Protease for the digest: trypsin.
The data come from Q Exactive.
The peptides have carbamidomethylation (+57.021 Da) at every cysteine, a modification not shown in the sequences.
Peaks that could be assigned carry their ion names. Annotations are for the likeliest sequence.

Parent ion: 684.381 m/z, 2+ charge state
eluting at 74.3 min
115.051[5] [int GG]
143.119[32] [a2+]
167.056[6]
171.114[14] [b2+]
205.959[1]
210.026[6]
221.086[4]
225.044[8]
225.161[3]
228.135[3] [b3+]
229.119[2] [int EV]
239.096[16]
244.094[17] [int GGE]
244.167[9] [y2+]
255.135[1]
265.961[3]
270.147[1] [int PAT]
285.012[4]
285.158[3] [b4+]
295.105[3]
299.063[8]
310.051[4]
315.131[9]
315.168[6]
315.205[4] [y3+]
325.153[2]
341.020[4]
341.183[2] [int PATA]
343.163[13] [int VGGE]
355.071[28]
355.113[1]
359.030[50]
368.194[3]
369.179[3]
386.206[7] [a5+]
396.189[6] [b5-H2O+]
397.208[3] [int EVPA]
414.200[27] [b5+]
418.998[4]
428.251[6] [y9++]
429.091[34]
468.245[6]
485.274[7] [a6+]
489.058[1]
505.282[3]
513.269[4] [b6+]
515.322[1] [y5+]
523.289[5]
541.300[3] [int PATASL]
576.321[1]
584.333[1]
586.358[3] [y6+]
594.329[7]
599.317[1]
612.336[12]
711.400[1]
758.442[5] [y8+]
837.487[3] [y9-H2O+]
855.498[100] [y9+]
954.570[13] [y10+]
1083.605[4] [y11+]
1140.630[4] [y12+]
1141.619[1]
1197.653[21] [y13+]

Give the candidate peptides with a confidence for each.
AVGGEVPATASLAPK
Match confidence: very strong
Next best: nothing close